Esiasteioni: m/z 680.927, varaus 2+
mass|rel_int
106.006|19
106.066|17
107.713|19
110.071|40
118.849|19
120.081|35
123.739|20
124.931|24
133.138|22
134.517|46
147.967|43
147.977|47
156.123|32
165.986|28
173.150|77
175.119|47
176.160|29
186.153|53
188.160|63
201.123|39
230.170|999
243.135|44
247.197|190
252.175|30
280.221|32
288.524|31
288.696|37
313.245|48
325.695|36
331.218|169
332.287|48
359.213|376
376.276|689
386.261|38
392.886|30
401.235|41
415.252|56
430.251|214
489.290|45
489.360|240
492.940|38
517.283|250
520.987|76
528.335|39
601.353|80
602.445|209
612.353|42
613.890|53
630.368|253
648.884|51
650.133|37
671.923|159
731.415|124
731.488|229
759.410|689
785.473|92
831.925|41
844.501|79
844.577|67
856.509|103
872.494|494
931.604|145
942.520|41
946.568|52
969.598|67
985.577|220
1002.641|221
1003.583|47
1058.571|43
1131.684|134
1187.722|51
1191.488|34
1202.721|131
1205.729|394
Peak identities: y(1) 376.276 | y(2) 489.360 | y(3) 602.445 | y(4) 731.488 | y(5) 844.577 | y(6) 931.604 | y(7) 1002.641 | b(1) 359.213 | b(2) 430.251 | b(3) 517.283 | b(4) 630.368 | b(5) 759.410 | b(6) 872.494 | b(7) 985.577 | b(4)-H2O 612.353 | a(1) 331.218 | a(3) 489.290 | a(5) 731.415 | a(6) 844.501 | prec-H2O^2 671.923 | internal SL 201.123 | internal LE 243.135 | cleaved tag 230.170
Best match: [TMT6plex]-EASLELIK[TMT6plex] [0.99]
Modifications: a TMT 6/10/11-plex tag on the N-terminus and a TMT 6/10/11-plex tag on K8
Elemental formula: C56[13C]8H111N11[15N]2O18
Observed mass: 1359.839 Da
Order not fixed by the main ion series: none

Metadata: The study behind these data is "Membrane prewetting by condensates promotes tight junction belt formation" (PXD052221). The sample was taken from Canis lupus familiaris. The sample: strain: MDCK-II. Proteins were cut into peptides with trypsin. The instrument was Orbitrap Fusion Lumos.